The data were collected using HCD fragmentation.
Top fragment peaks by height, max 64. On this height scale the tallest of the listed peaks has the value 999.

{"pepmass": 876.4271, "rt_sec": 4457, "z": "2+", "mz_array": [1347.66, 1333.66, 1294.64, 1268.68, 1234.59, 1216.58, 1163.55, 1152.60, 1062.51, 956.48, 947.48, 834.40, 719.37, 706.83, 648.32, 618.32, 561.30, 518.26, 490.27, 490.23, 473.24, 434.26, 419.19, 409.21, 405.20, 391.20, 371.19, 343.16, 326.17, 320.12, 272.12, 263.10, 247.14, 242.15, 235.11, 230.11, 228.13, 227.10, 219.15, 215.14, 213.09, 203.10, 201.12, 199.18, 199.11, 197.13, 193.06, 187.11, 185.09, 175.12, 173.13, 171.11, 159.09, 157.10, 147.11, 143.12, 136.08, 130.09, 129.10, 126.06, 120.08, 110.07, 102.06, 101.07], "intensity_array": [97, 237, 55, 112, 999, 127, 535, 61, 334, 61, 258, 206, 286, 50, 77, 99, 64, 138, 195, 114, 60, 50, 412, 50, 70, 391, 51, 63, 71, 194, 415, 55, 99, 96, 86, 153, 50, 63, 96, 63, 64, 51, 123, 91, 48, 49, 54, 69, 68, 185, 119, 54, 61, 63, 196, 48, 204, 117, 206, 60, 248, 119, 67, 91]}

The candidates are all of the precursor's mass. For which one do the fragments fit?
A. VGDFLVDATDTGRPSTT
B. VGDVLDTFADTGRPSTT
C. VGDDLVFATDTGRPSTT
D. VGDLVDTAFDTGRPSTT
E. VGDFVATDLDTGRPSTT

Final answer: E, VGDFVATDLDTGRPSTT. Matched b and y ions by option: 10 for A, 9 for B, 8 for C, 8 for D and 15 for E.

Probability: 0.99
Matched peaks: 102.06 is y1-H2O | 120.08 is imm. F | 129.10 is a2 | 143.12 is internal-VA-CO | 157.10 is b2 | 171.11 is internal-VA | 185.09 is internal-PS | 203.10 is y2-H2O | 219.15 is internal-FV-CO | 235.11 is internal-DF-CO | 247.14 is internal-FV | 263.10 is internal-DF | 272.12 is b3 | 320.12 is internal-GDF | 391.20 is a4 | 405.20 is y4 | 419.19 is b4 | 490.27 is a5 | 518.26 is b5 | 561.30 is y5 | 618.32 is y6 | 719.37 is y7 | 834.40 is y8 | 947.48 is y9 | 1062.51 is y10 | 1163.55 is y11 | 1216.58 is y12-H2O | 1234.59 is y12 | 1333.66 is y13 | 1347.66 is b13